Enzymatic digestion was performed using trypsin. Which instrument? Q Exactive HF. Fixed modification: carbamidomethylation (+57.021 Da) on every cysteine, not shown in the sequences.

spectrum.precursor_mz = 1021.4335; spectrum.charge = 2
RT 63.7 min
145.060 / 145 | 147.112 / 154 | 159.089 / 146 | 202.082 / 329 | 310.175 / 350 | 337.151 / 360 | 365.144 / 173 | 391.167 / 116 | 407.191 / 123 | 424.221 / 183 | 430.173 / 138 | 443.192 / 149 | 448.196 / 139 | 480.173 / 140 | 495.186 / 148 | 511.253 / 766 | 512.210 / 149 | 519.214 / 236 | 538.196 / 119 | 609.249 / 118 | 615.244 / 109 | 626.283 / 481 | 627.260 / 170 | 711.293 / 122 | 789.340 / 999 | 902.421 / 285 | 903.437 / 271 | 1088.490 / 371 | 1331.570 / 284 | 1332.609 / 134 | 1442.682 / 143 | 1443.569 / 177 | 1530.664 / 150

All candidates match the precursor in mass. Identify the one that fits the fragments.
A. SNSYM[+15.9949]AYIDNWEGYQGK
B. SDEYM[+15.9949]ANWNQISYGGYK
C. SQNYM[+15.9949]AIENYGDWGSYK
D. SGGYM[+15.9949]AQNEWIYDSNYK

Choice D, SGGYM[+15.9949]AQNEWIYDSNYK. Number of matched b and y ions: 2 for A, 3 for B, 3 for C and 13 for D.

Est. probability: 99%
Ions assigned: 789.340: y6 | 511.253: y4 | 626.283: y5 | 1088.490: y8 | 337.151: a4 | 310.175: y2 | 202.082: b3 | 902.421: y7 | 1331.570: y10 | 519.214: b6-CH4SO | 424.221: y3 | 365.144: b4 | 147.112: y1 | 1530.664: y12 | 159.089: imm W | 145.060: b2 | 480.173: int. YDSN | 430.173: int. NEW | 407.191: y3-NH3 | 609.249: y5-NH3